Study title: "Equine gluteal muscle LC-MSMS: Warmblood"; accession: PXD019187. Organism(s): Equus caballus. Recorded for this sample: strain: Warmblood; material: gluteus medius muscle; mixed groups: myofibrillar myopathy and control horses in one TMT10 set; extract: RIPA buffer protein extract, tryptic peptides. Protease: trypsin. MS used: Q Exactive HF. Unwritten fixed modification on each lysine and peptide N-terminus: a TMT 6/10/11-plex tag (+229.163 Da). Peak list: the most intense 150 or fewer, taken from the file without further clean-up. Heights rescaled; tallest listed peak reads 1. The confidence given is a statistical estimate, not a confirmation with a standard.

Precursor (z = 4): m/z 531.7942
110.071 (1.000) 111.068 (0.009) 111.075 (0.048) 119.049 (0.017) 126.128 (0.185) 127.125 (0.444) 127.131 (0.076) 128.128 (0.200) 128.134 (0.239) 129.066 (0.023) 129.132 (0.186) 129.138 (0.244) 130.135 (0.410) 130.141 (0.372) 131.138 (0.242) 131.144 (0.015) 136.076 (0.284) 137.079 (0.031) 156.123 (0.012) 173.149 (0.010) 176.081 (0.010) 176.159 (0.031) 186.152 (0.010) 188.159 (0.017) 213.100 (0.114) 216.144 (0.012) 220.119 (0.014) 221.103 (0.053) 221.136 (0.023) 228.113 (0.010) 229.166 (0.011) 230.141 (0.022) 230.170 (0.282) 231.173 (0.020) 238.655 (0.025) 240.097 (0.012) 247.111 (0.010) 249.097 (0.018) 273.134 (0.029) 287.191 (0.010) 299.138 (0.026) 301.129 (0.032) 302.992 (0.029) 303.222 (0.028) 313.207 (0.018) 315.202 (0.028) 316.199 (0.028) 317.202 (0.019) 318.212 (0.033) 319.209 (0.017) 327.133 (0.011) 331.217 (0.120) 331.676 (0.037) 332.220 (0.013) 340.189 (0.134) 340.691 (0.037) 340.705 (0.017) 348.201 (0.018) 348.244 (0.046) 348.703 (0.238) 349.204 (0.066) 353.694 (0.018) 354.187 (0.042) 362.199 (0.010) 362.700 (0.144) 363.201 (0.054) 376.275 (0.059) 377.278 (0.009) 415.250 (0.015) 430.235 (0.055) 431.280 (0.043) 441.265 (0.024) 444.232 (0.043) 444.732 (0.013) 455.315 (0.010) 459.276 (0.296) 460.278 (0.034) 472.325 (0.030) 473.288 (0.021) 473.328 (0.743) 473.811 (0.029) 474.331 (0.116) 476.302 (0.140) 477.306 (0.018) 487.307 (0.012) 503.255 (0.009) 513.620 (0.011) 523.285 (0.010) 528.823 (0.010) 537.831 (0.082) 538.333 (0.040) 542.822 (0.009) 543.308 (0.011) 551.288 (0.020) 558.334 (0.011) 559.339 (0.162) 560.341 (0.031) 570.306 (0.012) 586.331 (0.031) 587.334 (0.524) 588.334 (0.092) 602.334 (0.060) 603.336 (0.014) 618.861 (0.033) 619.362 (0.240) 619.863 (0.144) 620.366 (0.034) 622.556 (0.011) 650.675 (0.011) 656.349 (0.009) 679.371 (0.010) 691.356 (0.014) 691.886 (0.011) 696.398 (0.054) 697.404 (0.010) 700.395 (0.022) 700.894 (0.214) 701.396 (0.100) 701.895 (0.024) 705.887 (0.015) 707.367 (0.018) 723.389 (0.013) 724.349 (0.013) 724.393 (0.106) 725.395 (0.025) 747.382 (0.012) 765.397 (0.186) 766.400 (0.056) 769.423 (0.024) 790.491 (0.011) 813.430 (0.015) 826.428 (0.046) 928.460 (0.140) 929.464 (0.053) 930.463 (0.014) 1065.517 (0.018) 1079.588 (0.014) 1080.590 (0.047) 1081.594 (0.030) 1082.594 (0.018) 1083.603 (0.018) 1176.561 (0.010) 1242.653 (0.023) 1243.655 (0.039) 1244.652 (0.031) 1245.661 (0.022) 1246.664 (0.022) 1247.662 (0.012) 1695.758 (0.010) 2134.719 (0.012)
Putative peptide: TQQHYYEKDPK, almost certain, 99%
PTMs: only the fixed ones; Chemical formula: C88[13C]12H153N20[15N]3O27; Calculated monoisotopic mass: 2123.1620 Da; Error: -6.7 ppm; Intensity explained: 78%; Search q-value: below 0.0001; Measured neutral mass: 2123.148 Da; Residues whose order the peaks leave open: E7-D9
Explained peaks: 110.071 is H immonium; 111.075 is H immonium+i; 126.128 is reporter ion; 127.125 is reporter ion; 127.131 is reporter ion; 128.128 is reporter ion; 128.134 is reporter ion; 129.132 is reporter ion; 129.138 is reporter ion; 130.135 is reporter ion; 130.141 is reporter ion; 131.138 is reporter ion; 131.144 is reporter ion; 136.076 is Y immonium; 137.079 is Y immonium+i; 230.170 is whole tag; 231.173 is whole tag+i; 273.134 is int HY-CO; 299.138 is int YY-CO; 301.129 is int HY; 303.222 is a1; 327.133 is int YY; 331.217 is b1; 332.220 is b1+i; 353.694 is b4-H2O^2; 354.187 is b4-NH3^2; 362.700 is b4^2; 363.201 is b4^2+i; 376.275 is y1; 377.278 is y1+i; 431.280 is a2; 441.265 is b2-H2O; 444.232 is b5^2; 444.732 is b5^2+i; 455.315 is y2-H2O; 459.276 is b2; 460.278 is b2+i; 473.328 is y2; 474.331 is y2+i; 487.307 is int EK; 528.823 is y5-H2O^2; 537.831 is y5^2; 538.333 is y5^2+i; 551.288 is b9^3; 559.339 is a3; 560.341 is a3+i; 570.306 is b3-NH3; 587.334 is b3; 588.334 is b3+i; 602.334 is int EKD; 603.336 is int EKD+i; 619.362 is y6^2; 619.863 is y6^2+i; 620.366 is y6^2+2i; 691.886 is y7-H2O^2; 696.398 is a4; 697.404 is a4+i; 700.894 is y7^2; 701.396 is y7^2+i; 701.895 is y7^2+2i; 707.367 is b4-NH3; 724.393 is b4; 725.395 is b4+i; 765.397 is int YEKD; 766.400 is int YEKD+i; 769.423 is y8^2; 813.430 is int YYEK; 826.428 is b9^2